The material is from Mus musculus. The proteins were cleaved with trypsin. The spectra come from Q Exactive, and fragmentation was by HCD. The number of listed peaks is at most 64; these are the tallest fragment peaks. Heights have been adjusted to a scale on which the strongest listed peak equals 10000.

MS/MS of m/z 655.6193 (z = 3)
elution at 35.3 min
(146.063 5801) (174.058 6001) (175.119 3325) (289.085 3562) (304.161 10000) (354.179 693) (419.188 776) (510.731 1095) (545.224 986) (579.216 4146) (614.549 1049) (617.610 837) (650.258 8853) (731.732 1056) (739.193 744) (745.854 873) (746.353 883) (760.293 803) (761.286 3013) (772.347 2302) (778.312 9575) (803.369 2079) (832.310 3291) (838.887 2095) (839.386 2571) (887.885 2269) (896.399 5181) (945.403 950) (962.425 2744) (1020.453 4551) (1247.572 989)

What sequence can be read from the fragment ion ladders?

Precursor m/z 655.6193, charge 3+, neutral mass 1963.836 Da.

Here is the y series, read from the C-terminus and starting from water plus a proton (19.018):
y1 175.119: +156.101 = R
y2 304.161: +129.042 = E
y3 419.188: +115.027 = D
y4 579.216: +160.028 = C(+57.02)
y5 650.258: +71.042 = A
y6 778.312: +128.054 = Q
y ion 1020.453: +242.141 = a gap that may be E + L/I, or K + N (this step gives no order)
y ion 1247.572: +227.119 = a gap that may be A + R, or L/I + N, or Q + V (this step gives no order)
Remainder from the last y ion to MH+: 717.27 = residues left unassigned

Starting from a proton (1.007), the b series reads from the N-terminus:
b1 174.058: +173.051 = M with the terminal +42.01
b2 289.085: +115.027 = D
b ion 832.310: +543.225 = residues left unassigned
b ion 945.403: +113.093 = L/I

Between the cleavages of b 289.085 and y 1247.572, by the precursor mass: 429.19 = residues left unassigned
Between the cleavages of b 832.310 and y 1247.572, by the precursor mass: 114.03 = N

From these steps alone: (ac)-MD(429.19 Da)NL(242.141 Da)QAC(cam)DER. Any L could be I.

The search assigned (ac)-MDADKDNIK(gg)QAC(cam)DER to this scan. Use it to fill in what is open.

ADKD accounts for the 429.19 gap (calc. 429.186).
K(gg) accounts for the 242.141 gap (calc. 242.138).
Total: 1963.836 Da calculated, 1963.836 Da from the precursor.

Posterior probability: 99%
Peak labels: y1 (175.119), y2 (304.161), y3 (419.188), y4 (579.216), y5 (650.258), y6 (778.312), y7 (1020.453), y7²⁺ (510.731), y9 (1247.572), y11²⁺ (745.854), y12²⁺ (803.369), y13²⁺ (838.887), y14²⁺ (896.399), b1 (174.058), b2 (289.085), b7 (832.310), b8 (945.403), y6-NH3 (761.286), y14-NH3²⁺ (887.885), a1 (146.063), y11²⁺ M+1 (746.353), y13²⁺ M+1 (839.386)